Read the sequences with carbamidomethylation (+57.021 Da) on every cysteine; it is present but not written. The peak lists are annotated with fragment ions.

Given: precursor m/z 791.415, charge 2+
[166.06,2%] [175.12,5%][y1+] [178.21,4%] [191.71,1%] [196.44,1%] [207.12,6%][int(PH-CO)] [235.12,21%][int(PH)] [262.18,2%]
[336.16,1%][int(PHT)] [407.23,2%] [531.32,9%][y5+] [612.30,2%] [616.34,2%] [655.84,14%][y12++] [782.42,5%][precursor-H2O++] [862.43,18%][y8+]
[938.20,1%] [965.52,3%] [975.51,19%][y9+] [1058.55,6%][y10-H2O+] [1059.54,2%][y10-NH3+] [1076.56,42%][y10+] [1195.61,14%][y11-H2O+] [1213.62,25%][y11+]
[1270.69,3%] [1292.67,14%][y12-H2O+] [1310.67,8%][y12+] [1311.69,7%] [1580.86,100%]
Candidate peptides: {"TGLPHTISEDSVAVR": "99%"}
Modified residues: none; Elemental formula: C67H112N20O24; Theoretical neutral mass: 1580.8158 Da; Intensity explained: 62%; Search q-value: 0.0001; From protein: Regulatory-associated protein of mTOR isoform X1 (LOC113508095, A0A7E5X127); Location: 834-848; Species: Trichoplusia ni; Neutral mass: 1580.815 Da; Order not shown by the fragments: T1-L3, S8-D10, S11-V14

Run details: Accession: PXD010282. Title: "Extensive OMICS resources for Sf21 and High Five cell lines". Organisms in this study: Spodoptera frugiperda and Trichoplusia ni. Protein digestion was performed with trypsin. Fragments with a clear isotope pattern were recalculated as singly charged ions.